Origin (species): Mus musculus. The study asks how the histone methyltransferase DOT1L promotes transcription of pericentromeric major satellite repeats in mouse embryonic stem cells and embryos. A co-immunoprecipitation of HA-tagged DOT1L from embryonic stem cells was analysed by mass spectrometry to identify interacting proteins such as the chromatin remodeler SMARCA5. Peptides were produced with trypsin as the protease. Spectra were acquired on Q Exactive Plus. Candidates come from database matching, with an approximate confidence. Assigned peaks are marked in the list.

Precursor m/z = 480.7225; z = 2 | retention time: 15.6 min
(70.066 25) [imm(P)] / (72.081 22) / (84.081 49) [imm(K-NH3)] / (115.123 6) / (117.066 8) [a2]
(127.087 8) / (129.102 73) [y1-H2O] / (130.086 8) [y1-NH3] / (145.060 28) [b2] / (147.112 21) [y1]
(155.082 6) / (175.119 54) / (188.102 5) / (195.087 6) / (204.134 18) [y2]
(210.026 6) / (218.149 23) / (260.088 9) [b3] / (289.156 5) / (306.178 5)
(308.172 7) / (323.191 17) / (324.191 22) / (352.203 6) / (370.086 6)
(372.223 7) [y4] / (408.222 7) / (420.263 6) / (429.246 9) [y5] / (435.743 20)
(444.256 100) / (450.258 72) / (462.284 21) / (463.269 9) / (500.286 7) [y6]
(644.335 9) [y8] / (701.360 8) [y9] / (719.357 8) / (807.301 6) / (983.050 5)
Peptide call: SGDGGSAGPAGK, 99%
Precursor error: -0.4 ppm | Bond coverage: 8 of 11 | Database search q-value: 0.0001 | From protein: Protein CDV3 (Cdv3, Q4VAA2) | Residues: 90-101 | Order not shown by the fragments: S1-G2, G5-S6, P9-A10